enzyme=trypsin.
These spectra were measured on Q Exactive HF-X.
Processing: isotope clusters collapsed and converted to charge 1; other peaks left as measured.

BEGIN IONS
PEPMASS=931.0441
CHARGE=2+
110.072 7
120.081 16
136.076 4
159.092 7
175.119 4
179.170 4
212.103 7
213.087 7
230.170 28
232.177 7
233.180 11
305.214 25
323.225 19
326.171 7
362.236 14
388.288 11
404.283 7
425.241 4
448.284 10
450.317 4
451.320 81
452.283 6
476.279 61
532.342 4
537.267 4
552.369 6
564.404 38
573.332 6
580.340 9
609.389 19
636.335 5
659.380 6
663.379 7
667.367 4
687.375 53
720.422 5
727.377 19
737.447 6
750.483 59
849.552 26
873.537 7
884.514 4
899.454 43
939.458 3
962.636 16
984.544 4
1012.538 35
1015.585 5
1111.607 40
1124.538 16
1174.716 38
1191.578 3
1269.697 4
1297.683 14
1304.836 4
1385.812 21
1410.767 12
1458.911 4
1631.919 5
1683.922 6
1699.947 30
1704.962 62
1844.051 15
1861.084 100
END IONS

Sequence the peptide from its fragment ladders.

The neutral mass is 1860.074 Da for the 2+ precursor at m/z 931.0441.

From the C-terminus, the y series, with water plus one proton (19.018) as its origin:
y1 451.320: +432.302 = K(+304.21)
y2 564.404: +113.084 = L/I
y3 750.483: +186.079 = W
y4 849.552: +99.069 = V
y5 962.636: +113.084 = L/I
y7 1174.716: +212.080 = a gap, perhaps D + P
y9 1385.812: +211.096 = a gap, perhaps N + P
How far from the last y ion to MH+? 475.27 = a gap, perhaps G + N, after taking off the terminal +304.21

b ions read from the N-terminal end; the starting point is a proton (1.007):
b1 362.236: +361.229 = G with the terminal +304.21
b2 476.279: +114.043 = N
b3 573.332: +97.053 = P
b4 687.375: +114.043 = N
b6 899.454: +212.079 = a gap, perhaps D + P
b7 1012.538: +113.084 = L/I
b8 1111.607: +99.069 = V
b9 1297.683: +186.076 = W
b10 1410.767: +113.084 = L/I
Going from the last b ion to the whole peptide (MH+ minus water): 432.30 = K(+304.21)

What the steps support is [TMTpro]-GNPN<gap 212.079>LVWLK[TMTpro]; they leave the rest open. Mass does not tell L from I, so L stands for either.

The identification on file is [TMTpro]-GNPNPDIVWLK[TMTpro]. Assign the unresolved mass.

212.079 = PD (calculated 212.080)
Peptide mass: 1860.075 Da (calculated).

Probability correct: 0.99
What each peak is:
m/z 451.320: y1 +K[TMTpro]
m/z 564.404: y2 +L
m/z 750.483: y3 +W
m/z 849.552: y4 +V
m/z 962.636: y5 +I
m/z 1174.716: y7 +PD
m/z 1385.812: y9 +PN
m/z 362.236: b1 +[TMTpro]-G
m/z 476.279: b2 +N
m/z 573.332: b3 +P
m/z 687.375: b4 +N
m/z 899.454: b6 +PD
m/z 1012.538: b7 +I
m/z 1111.607: b8 +V
m/z 1297.683: b9 +W
m/z 1410.767: b10 +L
m/z 448.284: a2
m/z 659.380: a4
m/z 984.544: a7
m/z 1269.697: a9
m/z 1861.084: prec
m/z 212.103: internal NP
m/z 213.087: internal PD
m/z 326.171: internal PDI
m/z 425.241: internal PDIV
m/z 537.267: internal PNPDI
m/z 636.335: internal PNPDIV
m/z 159.092: imm. W
m/z 305.214: whole tag